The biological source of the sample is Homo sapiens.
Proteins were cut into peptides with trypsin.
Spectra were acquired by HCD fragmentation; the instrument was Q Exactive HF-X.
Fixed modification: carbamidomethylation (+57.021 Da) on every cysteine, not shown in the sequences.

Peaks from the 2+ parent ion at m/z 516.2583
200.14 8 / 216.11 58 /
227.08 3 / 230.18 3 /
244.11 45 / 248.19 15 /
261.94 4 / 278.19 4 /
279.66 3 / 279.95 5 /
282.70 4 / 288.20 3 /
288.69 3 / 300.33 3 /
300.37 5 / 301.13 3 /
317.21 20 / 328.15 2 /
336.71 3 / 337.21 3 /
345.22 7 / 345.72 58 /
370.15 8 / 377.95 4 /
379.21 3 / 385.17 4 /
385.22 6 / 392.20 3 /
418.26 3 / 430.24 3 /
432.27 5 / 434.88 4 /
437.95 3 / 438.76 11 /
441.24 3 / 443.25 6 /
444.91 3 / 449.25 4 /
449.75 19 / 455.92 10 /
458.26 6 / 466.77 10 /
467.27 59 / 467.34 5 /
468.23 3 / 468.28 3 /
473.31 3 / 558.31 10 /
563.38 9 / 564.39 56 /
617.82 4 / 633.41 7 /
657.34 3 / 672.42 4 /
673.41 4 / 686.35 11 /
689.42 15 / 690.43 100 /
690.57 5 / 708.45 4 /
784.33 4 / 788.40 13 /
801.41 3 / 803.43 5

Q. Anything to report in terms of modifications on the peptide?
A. Yes. Reportable: phosphorylation on S4, a heavy SILAC label on R7 and a SILAC label on K9.

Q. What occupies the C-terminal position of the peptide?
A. Lysine, symbol K.

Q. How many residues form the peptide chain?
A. 9 residues long.

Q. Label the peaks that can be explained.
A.
690.43  y7-H3PO4+
467.27  parent-H3PO4++
216.11  a2+
345.72  y7-H3PO4++
564.39  y5+
244.11  b2+
317.21  y6-H3PO4++
248.19  y2+
788.40  y7+
686.35  b7-H3PO4+
438.76  y8-H3PO4++
370.15  b4-H3PO4+
633.41  y6-H3PO4+
282.70  y5++
784.33  b7+
392.20  b8-H3PO4++
230.18  y2-H2O+
301.13  b3+

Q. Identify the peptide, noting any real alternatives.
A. GWGS[Phospho]PGR[Label:13C(6)]PK[Label:2H(4)], 99%

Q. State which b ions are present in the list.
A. b2, b3 and b7.

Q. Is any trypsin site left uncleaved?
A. Zero.

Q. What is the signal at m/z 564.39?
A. The ion at m/z 564.39 is y5+, corresponding to the last 5 residues (PGRPK), charge 1+.

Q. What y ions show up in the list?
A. y2, y5 and y7.